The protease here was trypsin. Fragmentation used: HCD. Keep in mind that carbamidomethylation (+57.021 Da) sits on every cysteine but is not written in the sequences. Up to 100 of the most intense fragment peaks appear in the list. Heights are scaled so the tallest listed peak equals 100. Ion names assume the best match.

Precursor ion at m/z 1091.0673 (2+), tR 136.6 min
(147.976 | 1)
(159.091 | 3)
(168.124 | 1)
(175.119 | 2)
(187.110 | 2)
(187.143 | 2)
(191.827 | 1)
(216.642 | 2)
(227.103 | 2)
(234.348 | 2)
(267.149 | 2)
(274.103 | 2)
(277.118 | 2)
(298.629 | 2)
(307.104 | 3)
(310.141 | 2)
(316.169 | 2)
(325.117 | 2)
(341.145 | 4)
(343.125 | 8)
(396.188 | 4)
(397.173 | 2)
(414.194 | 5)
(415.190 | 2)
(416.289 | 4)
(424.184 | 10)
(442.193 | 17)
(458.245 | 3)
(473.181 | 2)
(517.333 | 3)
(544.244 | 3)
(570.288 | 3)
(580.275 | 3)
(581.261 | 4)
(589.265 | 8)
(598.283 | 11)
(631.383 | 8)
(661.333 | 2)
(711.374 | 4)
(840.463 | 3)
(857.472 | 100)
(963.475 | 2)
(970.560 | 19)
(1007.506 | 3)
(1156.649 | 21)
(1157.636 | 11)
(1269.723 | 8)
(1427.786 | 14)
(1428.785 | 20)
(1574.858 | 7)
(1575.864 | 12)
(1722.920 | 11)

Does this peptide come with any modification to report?
No, there is none to report.

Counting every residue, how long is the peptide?
The peptide has 20 residues.

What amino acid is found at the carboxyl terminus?
Residue: lysine (K).

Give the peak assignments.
{"y4": 416.289, "y5 +T": 517.333, "y6 +N": 631.383, "y8 +PE": 857.472, "y9 +I": 970.560, "y10 +W": 1156.649, "y11 +L": 1269.723, "y13 +GT": 1427.786, "y14 +F": 1574.858, "b3 +EGS": 274.103, "b4-H2O": 343.125, "b5-H2O": 442.193, "b6-H2O": 589.265, "internal PE": 227.103, "internal PEN": 341.145, "internal PENTGV": 598.283, "immonium W": 159.091, "y13 M+1": 1428.785, "y14 M+1": 1575.864}

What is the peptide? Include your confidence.
EGSSVFFGTLWIPENTGVIK
ID confidence: 99%

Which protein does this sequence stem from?
MOSC domain-containing protein (B9G79_07485, A0A1Z3N7J6, Bdellovibrio bacteriovorus), residues 235 to 254.

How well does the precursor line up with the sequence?
The error is +2.1 ppm, given a calculated m/z of 1091.0650.

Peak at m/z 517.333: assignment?
m/z 517.333 is labelled y5, which refers to the last 5 residues (TGVIK), charge 1+.

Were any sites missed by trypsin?
No, none.